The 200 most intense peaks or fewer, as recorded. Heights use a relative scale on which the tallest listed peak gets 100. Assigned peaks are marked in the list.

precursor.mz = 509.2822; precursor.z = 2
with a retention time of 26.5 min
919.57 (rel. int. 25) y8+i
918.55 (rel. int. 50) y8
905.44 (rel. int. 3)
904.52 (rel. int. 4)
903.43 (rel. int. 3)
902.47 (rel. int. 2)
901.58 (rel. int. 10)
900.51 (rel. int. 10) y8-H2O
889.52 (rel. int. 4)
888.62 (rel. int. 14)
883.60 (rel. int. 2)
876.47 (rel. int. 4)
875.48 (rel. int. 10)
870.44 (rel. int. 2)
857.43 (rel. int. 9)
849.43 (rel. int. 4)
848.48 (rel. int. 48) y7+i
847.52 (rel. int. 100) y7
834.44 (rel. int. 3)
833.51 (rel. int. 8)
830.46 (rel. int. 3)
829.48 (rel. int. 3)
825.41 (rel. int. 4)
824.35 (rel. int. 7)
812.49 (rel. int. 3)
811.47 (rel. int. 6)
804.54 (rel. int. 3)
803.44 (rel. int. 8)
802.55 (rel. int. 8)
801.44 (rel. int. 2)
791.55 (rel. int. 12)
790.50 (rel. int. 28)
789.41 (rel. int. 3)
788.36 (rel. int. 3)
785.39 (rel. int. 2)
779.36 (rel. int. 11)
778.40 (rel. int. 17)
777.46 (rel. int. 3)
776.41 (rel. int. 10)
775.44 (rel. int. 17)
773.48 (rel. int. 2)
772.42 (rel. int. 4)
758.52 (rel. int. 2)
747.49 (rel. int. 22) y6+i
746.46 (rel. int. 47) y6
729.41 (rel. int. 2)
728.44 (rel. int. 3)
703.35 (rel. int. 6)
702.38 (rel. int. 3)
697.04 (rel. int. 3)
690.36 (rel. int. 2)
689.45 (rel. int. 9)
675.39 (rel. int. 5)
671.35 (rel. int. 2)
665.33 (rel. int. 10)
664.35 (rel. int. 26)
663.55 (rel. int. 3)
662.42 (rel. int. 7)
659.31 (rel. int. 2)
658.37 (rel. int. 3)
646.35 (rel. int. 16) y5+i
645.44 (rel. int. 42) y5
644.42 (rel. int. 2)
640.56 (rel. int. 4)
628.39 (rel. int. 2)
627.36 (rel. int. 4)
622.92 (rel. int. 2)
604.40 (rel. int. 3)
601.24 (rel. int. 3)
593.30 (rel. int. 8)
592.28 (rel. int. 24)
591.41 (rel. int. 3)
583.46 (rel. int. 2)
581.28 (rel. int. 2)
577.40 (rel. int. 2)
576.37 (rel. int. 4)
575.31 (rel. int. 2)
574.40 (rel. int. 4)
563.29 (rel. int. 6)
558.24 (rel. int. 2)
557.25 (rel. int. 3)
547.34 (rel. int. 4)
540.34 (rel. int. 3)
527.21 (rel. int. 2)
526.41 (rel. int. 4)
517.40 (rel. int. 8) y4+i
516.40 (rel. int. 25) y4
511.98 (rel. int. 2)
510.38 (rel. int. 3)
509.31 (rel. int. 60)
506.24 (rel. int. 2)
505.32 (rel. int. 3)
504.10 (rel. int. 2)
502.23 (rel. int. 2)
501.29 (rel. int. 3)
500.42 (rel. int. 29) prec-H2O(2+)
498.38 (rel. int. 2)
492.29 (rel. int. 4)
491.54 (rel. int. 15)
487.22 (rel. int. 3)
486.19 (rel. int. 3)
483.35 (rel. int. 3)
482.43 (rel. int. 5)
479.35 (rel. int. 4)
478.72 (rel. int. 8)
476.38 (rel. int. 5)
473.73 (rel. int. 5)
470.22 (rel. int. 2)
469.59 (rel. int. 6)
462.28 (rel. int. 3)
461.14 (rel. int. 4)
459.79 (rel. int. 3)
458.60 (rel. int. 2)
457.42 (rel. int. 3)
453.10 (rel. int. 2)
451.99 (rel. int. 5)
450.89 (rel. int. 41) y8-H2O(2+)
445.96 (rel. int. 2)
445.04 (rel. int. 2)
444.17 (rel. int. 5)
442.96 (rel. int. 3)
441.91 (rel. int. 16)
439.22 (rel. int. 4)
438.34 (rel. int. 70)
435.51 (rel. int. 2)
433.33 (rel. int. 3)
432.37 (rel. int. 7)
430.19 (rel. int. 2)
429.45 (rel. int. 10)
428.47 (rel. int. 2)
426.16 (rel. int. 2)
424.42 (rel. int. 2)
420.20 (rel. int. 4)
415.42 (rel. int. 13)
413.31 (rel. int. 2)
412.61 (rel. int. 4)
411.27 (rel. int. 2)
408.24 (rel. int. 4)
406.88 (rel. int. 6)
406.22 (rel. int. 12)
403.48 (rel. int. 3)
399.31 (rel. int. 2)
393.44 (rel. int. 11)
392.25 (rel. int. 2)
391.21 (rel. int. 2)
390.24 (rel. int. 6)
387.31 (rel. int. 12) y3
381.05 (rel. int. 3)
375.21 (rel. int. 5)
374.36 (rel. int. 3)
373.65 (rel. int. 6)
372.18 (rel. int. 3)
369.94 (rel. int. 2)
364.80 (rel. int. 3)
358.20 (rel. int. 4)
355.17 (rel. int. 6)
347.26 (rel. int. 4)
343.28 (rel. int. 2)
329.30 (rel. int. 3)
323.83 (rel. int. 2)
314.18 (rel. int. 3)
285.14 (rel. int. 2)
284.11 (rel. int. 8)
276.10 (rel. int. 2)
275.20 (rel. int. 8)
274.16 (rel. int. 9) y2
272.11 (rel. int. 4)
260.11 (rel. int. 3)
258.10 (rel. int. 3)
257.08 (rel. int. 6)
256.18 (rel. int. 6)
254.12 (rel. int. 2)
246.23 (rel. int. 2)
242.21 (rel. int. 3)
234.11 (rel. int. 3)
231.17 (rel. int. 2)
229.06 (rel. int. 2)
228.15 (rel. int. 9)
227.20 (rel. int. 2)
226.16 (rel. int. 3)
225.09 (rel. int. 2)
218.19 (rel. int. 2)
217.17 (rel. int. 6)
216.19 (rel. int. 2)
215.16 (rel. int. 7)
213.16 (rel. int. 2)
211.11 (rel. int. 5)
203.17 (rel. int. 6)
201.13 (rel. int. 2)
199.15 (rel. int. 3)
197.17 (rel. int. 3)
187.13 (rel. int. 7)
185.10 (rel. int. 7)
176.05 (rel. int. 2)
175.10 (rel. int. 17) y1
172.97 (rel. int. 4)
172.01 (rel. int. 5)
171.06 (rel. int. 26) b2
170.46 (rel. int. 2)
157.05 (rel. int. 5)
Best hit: VATTEEIVR
Confidence: 99%
Chemical formula: C43H76N12O16
Share of listed intensity explained: 35%
Cleavages seen: 8 of 8
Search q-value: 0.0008
Residues whose order the peaks leave open: none

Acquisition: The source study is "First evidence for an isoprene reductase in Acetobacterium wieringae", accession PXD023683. Sample conditions: organism: enrichment culture (Acetobacterium wieringae and Comamonas sp.); material: cells; medium: H2/bicarbonate minimal medium; treatment: isoprene; time: 10 days. Proteins were digested with trypsin. How were the spectra acquired? On Orbitrap Fusion Lumos, using HCD. Fragment m/z values are accurate only to about 0.5.